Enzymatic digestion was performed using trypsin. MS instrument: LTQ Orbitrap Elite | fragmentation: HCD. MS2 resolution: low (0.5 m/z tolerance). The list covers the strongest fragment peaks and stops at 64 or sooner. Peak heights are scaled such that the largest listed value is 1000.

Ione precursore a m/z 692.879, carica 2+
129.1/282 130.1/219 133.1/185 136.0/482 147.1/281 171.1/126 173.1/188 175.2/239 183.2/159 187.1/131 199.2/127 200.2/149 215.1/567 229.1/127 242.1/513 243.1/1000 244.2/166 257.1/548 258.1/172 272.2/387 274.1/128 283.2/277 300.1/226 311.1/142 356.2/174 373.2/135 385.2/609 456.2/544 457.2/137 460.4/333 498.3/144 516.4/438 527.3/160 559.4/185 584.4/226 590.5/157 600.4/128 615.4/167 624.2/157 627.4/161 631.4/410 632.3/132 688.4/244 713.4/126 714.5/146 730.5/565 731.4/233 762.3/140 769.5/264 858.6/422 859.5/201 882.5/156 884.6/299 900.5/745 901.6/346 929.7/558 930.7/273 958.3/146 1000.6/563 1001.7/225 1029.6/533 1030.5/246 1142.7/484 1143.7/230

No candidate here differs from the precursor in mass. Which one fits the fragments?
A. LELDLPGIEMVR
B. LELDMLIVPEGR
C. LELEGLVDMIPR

(C)
The matched b and y ions number 7 for A, 5 for B and 12 for C.

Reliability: firm
Matched peaks: 175.2 [y1], 215.1 [a2], 243.1 [b2], 272.2 [y2], 356.2 [b3], 385.2 [y3], 498.3 [y4-H2O], 516.4 [y4], 627.4 [a6 or y11-H2O^2], 631.4 [y5], 632.3 [y5 isotope], 713.4 [y6-NH3], 730.5 [y6], 731.4 [y6 isotope], 882.5 [y8-H2O], 900.5 [y8], 901.6 [y8 isotope], 1000.6 [b9], 1001.7 [b9 isotope], 1029.6 [y9], 1030.5 [y9 isotope], 1142.7 [y10], 1143.7 [y10 isotope]